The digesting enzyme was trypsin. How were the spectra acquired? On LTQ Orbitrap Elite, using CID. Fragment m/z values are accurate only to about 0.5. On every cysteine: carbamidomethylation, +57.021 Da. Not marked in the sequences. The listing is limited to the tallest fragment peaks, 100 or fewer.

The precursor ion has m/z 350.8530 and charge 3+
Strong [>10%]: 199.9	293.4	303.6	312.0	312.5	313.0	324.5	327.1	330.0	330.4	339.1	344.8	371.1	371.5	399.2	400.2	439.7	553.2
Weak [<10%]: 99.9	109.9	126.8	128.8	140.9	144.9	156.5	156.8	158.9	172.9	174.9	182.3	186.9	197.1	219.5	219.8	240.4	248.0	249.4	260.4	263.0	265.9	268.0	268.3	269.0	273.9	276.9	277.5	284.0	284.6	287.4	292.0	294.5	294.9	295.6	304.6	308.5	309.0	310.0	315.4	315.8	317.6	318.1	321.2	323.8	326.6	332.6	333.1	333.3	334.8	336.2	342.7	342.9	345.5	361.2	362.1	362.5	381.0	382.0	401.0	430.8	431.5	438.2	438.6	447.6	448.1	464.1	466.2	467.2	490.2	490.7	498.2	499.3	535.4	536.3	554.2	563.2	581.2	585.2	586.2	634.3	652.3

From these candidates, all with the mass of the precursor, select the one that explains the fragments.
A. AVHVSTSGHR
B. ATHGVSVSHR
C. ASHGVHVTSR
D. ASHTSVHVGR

(B)
b and y ions matched in the spectrum: 7 for A, 21 for B, 7 for C and 6 for D.

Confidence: 99%
Peak labels:
imm(H): 109.9
b2: 172.9
y5^2 or y8^3: 293.4
b3: 310.0
y2: 312.0
b7^2 or y9^3: 327.1
a4: 339.1
precursor-18^3: 344.8
y7^2: 371.1
y3: 399.2
y3 isotope: 400.2
y8^2: 439.7
b5: 466.2
b5 isotope: 467.2
y4: 498.2
y4 isotope: 499.3
b6: 553.2
b6 isotope: 554.2
y5: 585.2
y5 isotope: 586.2
b7: 652.3